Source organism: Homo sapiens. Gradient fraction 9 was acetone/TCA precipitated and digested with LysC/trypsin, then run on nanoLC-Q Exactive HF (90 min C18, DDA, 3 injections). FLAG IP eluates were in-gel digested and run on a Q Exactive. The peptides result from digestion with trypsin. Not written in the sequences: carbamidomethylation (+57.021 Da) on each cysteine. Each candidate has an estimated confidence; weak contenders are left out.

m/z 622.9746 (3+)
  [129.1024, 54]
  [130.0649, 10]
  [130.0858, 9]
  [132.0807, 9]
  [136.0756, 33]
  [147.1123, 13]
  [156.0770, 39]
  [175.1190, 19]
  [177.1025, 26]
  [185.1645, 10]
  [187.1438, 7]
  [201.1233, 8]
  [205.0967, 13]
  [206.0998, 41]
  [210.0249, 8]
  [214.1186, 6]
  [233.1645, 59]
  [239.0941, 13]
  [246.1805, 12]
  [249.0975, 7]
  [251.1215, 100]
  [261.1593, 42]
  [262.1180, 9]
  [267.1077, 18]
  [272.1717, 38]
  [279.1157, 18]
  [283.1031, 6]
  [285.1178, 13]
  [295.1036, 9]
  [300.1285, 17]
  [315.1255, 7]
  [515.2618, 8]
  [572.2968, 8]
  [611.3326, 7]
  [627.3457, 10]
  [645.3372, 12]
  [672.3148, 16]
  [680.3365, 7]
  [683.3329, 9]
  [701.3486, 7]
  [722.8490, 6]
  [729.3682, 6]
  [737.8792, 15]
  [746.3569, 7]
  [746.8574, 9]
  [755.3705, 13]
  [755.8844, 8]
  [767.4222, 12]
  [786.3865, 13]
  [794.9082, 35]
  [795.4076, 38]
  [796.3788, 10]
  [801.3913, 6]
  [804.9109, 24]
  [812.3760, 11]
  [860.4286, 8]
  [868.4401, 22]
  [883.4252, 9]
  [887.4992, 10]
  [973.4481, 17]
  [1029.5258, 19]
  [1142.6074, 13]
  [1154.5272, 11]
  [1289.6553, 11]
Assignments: 129.10 [y1-H2O], 130.09 [y1-NH3], 147.11 [y1], 246.18 [y2], 251.12 [a2], 279.12 [b2], 300.13 [internal NGQ], 515.26 [y8^2], 611.33 [y5], 645.34 [y10^2], 729.37 [y12-NH3^2], 737.88 [y12^2], 767.42 [y6], 786.39 [y13-NH3^2], 794.91 [y13^2], 795.41 [y13^2 M+1], 868.44 [y14^2], 1029.53 [y8], 1142.61 [y9]
Top hit: MFNGQFLFDRPMHVK
Probability correct: 0.99
Also possible: none in contention
Precursor error: -2.6 ppm | Organism: Homo sapiens | Precursor neutral mass: 1865.902 Da | Residues the ladder does not order: G4-Q5, F8-D9, P11-H13